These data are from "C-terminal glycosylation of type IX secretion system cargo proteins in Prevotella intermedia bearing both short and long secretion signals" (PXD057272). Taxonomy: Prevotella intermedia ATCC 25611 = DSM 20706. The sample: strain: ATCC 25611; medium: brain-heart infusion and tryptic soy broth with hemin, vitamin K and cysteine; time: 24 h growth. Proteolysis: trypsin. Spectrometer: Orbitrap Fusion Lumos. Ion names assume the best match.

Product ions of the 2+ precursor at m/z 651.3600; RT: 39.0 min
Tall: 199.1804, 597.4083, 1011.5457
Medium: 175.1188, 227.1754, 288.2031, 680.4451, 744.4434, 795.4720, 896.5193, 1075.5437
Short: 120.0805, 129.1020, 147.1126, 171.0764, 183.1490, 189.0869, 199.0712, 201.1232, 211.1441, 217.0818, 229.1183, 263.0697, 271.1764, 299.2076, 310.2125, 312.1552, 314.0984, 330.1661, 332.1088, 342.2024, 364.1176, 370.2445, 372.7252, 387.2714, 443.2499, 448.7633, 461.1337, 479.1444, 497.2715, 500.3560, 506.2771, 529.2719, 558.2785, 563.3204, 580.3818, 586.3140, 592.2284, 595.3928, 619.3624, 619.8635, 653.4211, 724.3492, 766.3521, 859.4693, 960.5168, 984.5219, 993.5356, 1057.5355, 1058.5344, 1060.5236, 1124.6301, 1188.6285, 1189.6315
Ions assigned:
y1 175.1188
y2 288.2031
y3 387.2714
y4 500.3560
y5 597.4083
y5++ 299.2076
y6 744.4434
y6++ 372.7252
y7 859.4693
y8 960.5168
y9 1075.5437
y10 1188.6285
b2 227.1754
b3 342.2024
b4 443.2499
b5 558.2785
y2-NH3 271.1764
y3-NH3 370.2445
y5-NH3 580.3818
y6-CH4SO 680.4451
y7-CH4SO 795.4720
y8-CH4SO 896.5193
y9-CH4SO 1011.5457
y9-H2O 1057.5355
y9-H2O++ 529.2719
y10-CH4SO 1124.6301
a2 199.1804
parent-CH4SO++ 619.3624
int(PI-CO) 183.1490
int(DT-CO) 189.0869
int(DT-H2O) 199.0712
int(ID-CO) 201.1232
int(PI) 211.1441
int(DT) 217.0818
int(ID) 229.1183
int(DM(+15.99)) 263.0697
int(PIV) 310.2125
int(IDT-H2O) 312.1552
int(DTD-H2O) 314.0984
int(IDT) 330.1661
int(DTD) 332.1088
int(TDM(+15.99)) 364.1176
int(DTDM(+15.99)) 479.1444
parent-CH4SO++ isotope 619.8635
y9-H2O isotope 1058.5344
y10 isotope 1189.6315
Best hit: LIDTDM(+15.99)PIVIR - very strong
Modified residues: oxidation on M6 | Precursor mass error: -0.5 ppm | Explained intensity: 93% | Backbone bonds with an ion: 10 of 10 | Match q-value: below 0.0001 | Species: Prevotella intermedia